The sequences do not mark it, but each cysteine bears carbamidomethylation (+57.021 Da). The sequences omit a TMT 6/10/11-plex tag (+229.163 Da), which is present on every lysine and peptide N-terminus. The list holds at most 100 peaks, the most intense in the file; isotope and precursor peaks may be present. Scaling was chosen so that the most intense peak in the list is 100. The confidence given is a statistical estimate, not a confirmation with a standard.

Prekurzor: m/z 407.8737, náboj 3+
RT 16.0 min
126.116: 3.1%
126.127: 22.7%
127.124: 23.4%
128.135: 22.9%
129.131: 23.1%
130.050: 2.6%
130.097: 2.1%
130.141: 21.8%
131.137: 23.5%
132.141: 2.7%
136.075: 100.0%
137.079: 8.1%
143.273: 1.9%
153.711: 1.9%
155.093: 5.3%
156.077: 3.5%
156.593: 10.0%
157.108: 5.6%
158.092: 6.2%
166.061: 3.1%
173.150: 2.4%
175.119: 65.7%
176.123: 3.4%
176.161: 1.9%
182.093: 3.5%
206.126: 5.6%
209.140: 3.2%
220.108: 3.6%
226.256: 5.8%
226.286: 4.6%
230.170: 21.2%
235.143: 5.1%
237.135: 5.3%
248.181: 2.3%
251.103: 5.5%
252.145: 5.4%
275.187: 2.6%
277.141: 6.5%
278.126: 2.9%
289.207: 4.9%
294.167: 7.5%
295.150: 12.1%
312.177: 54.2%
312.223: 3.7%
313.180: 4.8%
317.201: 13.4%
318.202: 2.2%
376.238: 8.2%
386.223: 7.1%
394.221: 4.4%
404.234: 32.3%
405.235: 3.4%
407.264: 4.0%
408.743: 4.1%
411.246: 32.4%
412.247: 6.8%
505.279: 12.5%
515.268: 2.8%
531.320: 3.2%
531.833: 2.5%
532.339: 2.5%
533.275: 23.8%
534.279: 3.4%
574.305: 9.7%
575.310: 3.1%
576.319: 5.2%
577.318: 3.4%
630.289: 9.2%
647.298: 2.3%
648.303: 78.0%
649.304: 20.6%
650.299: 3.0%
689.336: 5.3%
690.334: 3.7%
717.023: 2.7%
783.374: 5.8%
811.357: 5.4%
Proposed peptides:
#1 SSEDYVHR | almost certain, 99%
Intensity explained: 86% | Bonds covered: 7 of 7 | Protein match: Probable ATP-dependent RNA helicase DDX17 (DDX17, Q92841) | Species: Homo sapiens | Observed mass: 1220.599 Da | Cleavage: one end was not made by the enzyme | Order not fixed by the main ion series: none
Identified fragments:
126.116 → reporter
126.127 → reporter
127.124 → reporter
128.135 → reporter
129.131 → reporter
130.141 → reporter
131.137 → reporter
132.141 → reporter iso1
136.075 → immonium Y
137.079 → immonium Y iso1
156.593 → y2²⁺
157.108 → y1-H2O
158.092 → y1-NH3
175.119 → y1
176.123 → y1 iso1
206.126 → y3²⁺
209.140 → internal VH-CO
230.170 → whole tag
237.135 → internal VH
289.207 → a1
294.167 → y2-H2O
295.150 → y2-NH3
312.177 → y2
313.180 → y2 iso1
317.201 → b1
318.202 → b1 iso1
376.238 → a2
386.223 → b2-H2O
394.221 → y3-NH3
404.234 → b2
405.235 → b2 iso1
411.246 → y3
412.247 → y3 iso1
505.279 → a3
515.268 → b3-H2O
533.275 → b3
534.279 → b3 iso1
574.305 → y4
575.310 → y4 iso1
630.289 → b4-H2O
648.303 → b4
649.304 → b4 iso1
689.336 → y5
690.334 → y5 iso1

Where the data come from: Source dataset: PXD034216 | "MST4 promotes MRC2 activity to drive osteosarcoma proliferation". The sample derives from Homo sapiens. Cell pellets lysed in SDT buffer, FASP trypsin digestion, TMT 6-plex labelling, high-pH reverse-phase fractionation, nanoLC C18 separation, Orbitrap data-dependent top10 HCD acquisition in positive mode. Cleavage enzyme: trypsin. Which instrument and fragmentation? Orbitrap Fusion and HCD.